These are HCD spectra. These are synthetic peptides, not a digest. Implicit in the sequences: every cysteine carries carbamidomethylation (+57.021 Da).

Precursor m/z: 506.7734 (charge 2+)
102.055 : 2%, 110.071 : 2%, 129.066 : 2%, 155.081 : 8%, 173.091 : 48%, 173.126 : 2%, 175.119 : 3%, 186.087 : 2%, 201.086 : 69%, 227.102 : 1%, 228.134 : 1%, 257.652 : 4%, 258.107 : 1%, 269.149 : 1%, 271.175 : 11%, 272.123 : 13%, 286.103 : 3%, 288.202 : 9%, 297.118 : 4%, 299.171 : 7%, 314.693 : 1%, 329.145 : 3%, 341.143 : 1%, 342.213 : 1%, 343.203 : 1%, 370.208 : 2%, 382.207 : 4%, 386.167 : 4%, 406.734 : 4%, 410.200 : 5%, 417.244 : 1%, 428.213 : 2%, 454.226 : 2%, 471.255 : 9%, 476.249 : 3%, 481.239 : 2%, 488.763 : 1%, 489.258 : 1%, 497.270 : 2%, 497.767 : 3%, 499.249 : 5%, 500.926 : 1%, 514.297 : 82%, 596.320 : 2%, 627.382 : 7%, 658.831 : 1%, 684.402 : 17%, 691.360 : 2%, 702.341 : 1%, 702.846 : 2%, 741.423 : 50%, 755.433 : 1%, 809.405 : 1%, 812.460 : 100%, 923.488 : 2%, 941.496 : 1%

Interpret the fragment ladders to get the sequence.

The uncharged mass of the precursor at m/z 506.7734 (2+) is 1011.532 Da.

Starting from water plus a proton (19.018), the y series reads from the C-terminus:
y1 175.119: +156.101 = R
y2 288.202: +113.083 = L/I
y3 417.244: +129.042 = E
y4 514.297: +97.053 = P
y5 627.382: +113.085 = L/I
y6 684.402: +57.020 = G
y7 741.423: +57.021 = G
y8 812.460: +71.037 = A
y9 941.496: +129.036 = E
End of the y ladder to MH+: 71.04 = A

b series, reading in from the N-terminus, initial value a proton (1.007):
b2 201.086: +200.079 = possibly A + E
b3 272.123: +71.037 = A
b4 329.145: +57.022 = G
b5 386.167: +57.022 = G
b6 499.249: +113.082 = L/I

The peptide assignment is AEAGGLPELR, for which the calculated mass is 1011.535 Da. Note that the steps do not separate L from I.

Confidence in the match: high
Marked peaks: 102.055 imm. E, 129.066 int. AG, 173.091 a2, 175.119 y1, 186.087 int. AGG, 201.086 b2, 227.102 int. PE, 228.134 int. GGL, 258.107 int. EAG, 271.175 y2-NH3, 272.123 b3, 288.202 y2, 299.171 int. AGGL, 329.145 b4, 386.167 b5, 406.734 y8 2+, 417.244 y3, 471.255 y9 2+, 481.239 b6-H2O, 497.270 y4-NH3, 497.767 parent-H2O 2+, 499.249 b6, 514.297 y4, 627.382 y5, 684.402 y6, 741.423 y7, 812.460 y8, 923.488 y9-H2O, 941.496 y9